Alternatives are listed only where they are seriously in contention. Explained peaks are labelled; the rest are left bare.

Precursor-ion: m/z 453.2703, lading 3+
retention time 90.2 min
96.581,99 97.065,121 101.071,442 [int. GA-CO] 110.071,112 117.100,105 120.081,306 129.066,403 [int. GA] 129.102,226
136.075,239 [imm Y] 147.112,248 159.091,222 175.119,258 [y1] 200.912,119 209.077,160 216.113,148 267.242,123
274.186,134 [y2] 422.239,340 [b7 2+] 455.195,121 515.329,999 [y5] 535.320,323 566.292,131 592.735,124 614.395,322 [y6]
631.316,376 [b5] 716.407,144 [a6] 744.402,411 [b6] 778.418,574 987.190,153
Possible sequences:
1. DVRPYIVGAIVR [0.90]
Modifications: none; Molecular formula: C62H104N18O16; Calculated mass: 1356.7878 Da; Error: +1.0 ppm; Intensity explained: 54%; Backbone bonds with an ion: 5 of 11; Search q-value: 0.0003; Organism: Mus musculus

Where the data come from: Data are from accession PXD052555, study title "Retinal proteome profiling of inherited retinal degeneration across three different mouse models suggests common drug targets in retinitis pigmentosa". Origin (species): Mus musculus. The sample: material: retina; genotype: Pde6b rd10 homozygous; health: retinitis pigmentosa model; time: postnatal day 38; setting: dark rearing to postnatal day 28, then cyclic light rearing for 9 days; sex: female. Cleavage enzyme: trypsin. How were the spectra acquired? On Q Exactive, using HCD.